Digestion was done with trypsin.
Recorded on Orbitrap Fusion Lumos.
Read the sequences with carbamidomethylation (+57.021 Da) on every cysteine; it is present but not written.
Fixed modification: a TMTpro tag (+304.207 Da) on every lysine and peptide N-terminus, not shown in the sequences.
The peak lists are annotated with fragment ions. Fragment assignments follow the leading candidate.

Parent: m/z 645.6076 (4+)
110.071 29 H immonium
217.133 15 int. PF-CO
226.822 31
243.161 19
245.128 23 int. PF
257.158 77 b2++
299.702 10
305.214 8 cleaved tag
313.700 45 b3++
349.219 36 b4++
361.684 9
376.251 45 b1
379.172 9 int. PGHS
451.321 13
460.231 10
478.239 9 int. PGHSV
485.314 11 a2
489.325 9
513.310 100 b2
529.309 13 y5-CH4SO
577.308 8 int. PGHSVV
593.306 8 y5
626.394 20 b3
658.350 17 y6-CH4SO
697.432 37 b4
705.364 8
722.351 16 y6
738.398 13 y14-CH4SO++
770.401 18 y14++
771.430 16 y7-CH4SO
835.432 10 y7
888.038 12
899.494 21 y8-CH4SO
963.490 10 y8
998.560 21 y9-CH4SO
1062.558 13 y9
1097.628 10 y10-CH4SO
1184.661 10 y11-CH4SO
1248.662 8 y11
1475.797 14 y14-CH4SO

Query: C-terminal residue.
Arginine (R)

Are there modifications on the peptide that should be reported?
Yes - oxidation on M18.

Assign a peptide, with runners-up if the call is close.
AHLAPFVPGHSVVQIEGM[+15.9949]LTR 0.99

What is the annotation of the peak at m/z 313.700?
The peak at m/z 313.700 comes from b3++, that is, the first 3 residues (AHL), charge 2+.

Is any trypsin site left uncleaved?
Missed cleavages: none.

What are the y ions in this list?
y5, y6, y7, y8, y9, y11 and y14.

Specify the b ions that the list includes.
b1, b2, b3 and b4.